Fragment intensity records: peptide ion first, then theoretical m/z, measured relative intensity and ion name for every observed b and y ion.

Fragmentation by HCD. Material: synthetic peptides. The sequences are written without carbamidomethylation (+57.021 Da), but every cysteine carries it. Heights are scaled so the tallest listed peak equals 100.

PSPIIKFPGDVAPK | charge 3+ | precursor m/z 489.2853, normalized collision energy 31
147.113 35 y1
185.092 75 b2
244.166 78 y2
282.145 4 b3
315.203 17 y3
342.190 63 y7²⁺
392.242 9 b7²⁺
395.229 25 b4
414.271 30 y4
415.724 13 y8²⁺
479.771 11 y9²⁺
508.313 17 b5
529.298 10 y5
536.313 24 y10²⁺
576.327 8 b11²⁺
586.320 15 y6
592.856 17 y11²⁺
636.408 6 b6
641.382 100 y12²⁺
683.372 100 y7
684.898 35 y13²⁺
783.476 4 b7
830.441 49 y8
958.536 24 y9
1071.620 14 y10

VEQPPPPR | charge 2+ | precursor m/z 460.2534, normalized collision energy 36
175.119 5 y1
229.118 18 b2
233.642 17 y4²⁺
272.172 6 y2
282.169 20 y5²⁺
357.177 4 b3
369.224 29 y3
466.277 62 y4
563.330 100 y5
691.389 10 y6
820.431 2 y7

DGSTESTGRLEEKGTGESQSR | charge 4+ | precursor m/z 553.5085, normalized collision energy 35
173.056 70 b2
175.119 27 y1
239.124 2 y4²⁺
260.088 22 b3
262.151 11 y2
360.176 5 y10³⁺
361.135 2 b4
382.680 5 y7²⁺
390.210 10 y3
411.191 3 y8²⁺
475.239 22 y9²⁺
477.242 40 y4
511.925 11 y14³⁺
539.760 17 y10²⁺
545.608 22 y15³⁺
574.619 100 y16³⁺
604.281 3 y11²⁺
606.284 18 y5
617.633 72 y17³⁺
651.315 50 y18³⁺
660.823 3 y12²⁺
663.306 46 y6
680.326 27 y19³⁺
699.333 8 y20³⁺
764.353 20 y7
767.384 7 y14²⁺
803.371 4 b16²⁺
817.908 12 y15²⁺
821.375 46 y8
861.424 40 y16²⁺
925.946 14 y17²⁺
949.470 4 y9
1078.512 2 y10

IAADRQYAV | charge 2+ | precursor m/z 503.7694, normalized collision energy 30
118.086 15 y1
185.128 41 b2
189.123 18 y2
256.166 3 b3
328.180 5 b6²⁺
352.187 1 y3
409.711 10 b7²⁺
445.230 5 b8²⁺
527.294 3 b5
636.346 6 y5
655.352 12 b6
751.373 11 y6
818.416 27 b7
822.410 100 y7
889.453 21 b8
893.448 67 y8

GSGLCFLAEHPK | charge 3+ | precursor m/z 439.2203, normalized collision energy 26
145.061 24 b2
147.113 2 y1
202.082 1 b3
244.166 28 y2
291.156 8 y5²⁺
315.166 3 b4
347.698 5 y6²⁺
381.224 12 y3
421.232 3 y7²⁺
475.197 7 b5
501.247 48 y8²⁺
510.267 20 y4
557.789 9 y9²⁺
581.304 100 y5
586.300 44 y10²⁺
622.265 9 b6
629.816 2 y11²⁺
694.388 40 y6
841.457 24 y7
1001.487 10 y8

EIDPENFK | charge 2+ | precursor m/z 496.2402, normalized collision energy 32
147.113 5 y1
243.134 4 b2
294.181 9 y2
317.663 56 y5²⁺
358.161 2 b3
375.177 8 y6²⁺
408.224 17 y3
537.267 16 y4
634.320 100 y5
749.346 31 y6
862.430 1 y7

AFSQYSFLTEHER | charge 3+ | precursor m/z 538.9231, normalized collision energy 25
219.113 14 b2
304.162 2 y2
306.145 2 b3
336.159 2 y5²⁺
392.701 1 y6²⁺
441.220 4 y3
466.235 6 y7²⁺
509.751 7 y8²⁺
570.263 3 y4
591.283 27 y9²⁺
655.312 9 y10²⁺
671.311 10 y5
698.828 100 y11²⁺
772.362 4 y12²⁺
784.395 5 y6
931.463 5 y7
1018.495 7 y8
1181.559 7 y9

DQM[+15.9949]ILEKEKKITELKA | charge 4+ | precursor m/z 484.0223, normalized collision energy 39
218.150 100 y2
244.093 54 b2
281.166 6 y5²⁺
331.234 55 y3
391.128 37 b3
396.583 12 y10³⁺
401.755 6 y7²⁺
458.255 13 b11³⁺
460.277 21 y4
465.803 12 y8²⁺
477.292 24 y12³⁺
504.212 6 b4
514.987 12 y13³⁺
530.324 6 y9²⁺
561.324 54 y5
594.372 24 y10²⁺
658.893 18 y11²⁺
674.408 25 y6
715.435 30 y12²⁺
802.503 13 y7

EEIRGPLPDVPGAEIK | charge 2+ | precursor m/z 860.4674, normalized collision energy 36
147.113 26 y1
259.092 4 b2
260.197 17 y2
389.239 4 y3
460.277 2 y4
504.261 2 b9²⁺
517.298 2 y5
528.278 7 b4
553.796 4 b10²⁺
585.299 2 b5
614.351 33 y6
713.419 8 y7
731.425 4 y14²⁺
795.436 20 b7
925.499 5 y9
1007.516 100 b9
1106.584 40 b10
1260.658 3 b12
1331.695 5 b13
1460.738 17 b14